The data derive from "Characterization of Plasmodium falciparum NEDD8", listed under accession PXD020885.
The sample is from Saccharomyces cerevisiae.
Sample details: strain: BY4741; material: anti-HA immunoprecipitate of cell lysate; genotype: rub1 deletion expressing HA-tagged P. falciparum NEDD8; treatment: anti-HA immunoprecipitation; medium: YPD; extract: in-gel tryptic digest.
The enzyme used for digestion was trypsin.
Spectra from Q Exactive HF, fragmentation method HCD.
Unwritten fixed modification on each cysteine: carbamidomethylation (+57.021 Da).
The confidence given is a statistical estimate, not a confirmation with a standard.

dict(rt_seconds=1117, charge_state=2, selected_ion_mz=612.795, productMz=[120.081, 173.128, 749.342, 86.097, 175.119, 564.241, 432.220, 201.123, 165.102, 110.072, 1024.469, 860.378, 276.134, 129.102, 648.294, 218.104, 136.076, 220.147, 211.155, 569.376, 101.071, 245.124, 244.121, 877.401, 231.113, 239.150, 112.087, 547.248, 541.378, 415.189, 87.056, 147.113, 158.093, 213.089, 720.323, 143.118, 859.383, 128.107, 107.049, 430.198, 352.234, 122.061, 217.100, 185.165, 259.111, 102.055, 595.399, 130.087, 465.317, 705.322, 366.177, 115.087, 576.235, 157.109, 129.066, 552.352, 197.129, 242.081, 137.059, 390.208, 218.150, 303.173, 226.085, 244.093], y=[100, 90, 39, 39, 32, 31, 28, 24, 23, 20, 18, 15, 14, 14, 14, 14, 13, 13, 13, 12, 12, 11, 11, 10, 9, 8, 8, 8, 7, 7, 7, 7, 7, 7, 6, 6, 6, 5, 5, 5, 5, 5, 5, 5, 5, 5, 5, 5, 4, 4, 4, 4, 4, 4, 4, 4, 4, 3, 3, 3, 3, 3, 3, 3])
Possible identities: {"SIFQTTDQER": 0.99}
Modified residues: none | Theoretical neutral mass: 1223.5782 Da | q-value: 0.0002 | Taxon: Saccharomyces cerevisiae | Stretches of unproven order: S1-I2, Q8-E9
Annotation: 175.119 (y1) | 432.220 (y3) | 547.248 (y4) | 648.294 (y5) | 749.342 (y6) | 877.401 (y7) | 1024.469 (y8) | 201.123 (b2) | 157.109 (y1-H2O) | 158.093 (y1-NH3) | 415.189 (y3-NH3) | 859.383 (y7-H2O) | 860.378 (y7-NH3) | 430.198 (y7-H2O^2+) | 173.128 (a2) | 244.093 (DQ internal) | 276.134 (FQ internal) | 86.097 (L/I immonium) | 101.071 (Q immonium) | 102.055 (E immonium) | 112.087 (R-NH3 immonium) | 120.081 (F immonium)